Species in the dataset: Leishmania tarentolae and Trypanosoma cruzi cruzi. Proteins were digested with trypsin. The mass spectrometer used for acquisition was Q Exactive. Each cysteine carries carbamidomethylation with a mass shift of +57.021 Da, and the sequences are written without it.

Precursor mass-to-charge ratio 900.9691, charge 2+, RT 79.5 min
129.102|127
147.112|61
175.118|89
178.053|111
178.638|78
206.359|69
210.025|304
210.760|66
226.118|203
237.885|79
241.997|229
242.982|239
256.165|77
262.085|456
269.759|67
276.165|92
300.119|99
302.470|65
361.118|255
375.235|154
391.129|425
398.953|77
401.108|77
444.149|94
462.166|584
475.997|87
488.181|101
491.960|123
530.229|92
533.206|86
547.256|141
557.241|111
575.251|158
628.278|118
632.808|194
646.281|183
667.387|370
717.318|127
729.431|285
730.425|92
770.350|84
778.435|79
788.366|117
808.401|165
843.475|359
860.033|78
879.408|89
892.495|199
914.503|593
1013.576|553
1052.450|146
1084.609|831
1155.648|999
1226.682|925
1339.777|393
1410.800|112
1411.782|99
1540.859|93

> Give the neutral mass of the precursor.
1799.924 Da, where the mass equals 2 times (m/z − 1.00728).

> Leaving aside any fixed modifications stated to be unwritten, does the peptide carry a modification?
No, there is none to report.

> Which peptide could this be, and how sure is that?
TCEALAAAVANPKEVTR - very high

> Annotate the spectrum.
- y1, 175.118
- int. ALA, 256.165
- b2, 262.085
- y2, 276.165
- int. CEA, 361.118
- y3, 375.235
- b3, 391.129
- b4-18, 444.149
- b4, 462.166
- a5, 547.256
- b5-18, 557.241
- b5, 575.251
- b6-18, 628.278
- b6, 646.281
- b7, 717.318
- y6, 729.431
- b8-18, 770.350
- b8, 788.366
- y7, 843.475
- y8, 914.503
- y9, 1013.576
- y10, 1084.609
- y11, 1155.648
- y12, 1226.682
- y13, 1339.777
- y14, 1410.800

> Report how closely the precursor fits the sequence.
Calculation gives m/z 900.9673, hence an error of +2.0 ppm.

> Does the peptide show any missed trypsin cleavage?
Missed sites: 1, after K13.

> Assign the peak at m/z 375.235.
m/z 375.235, ion y3, the last 3 residues (VTR), charge 1+.

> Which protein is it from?
Uncharacterized protein (C3747_110g63, A0A2V2WDT7, Trypanosoma cruzi), residues 212 to 228; number of other genes with the same peptide: 2.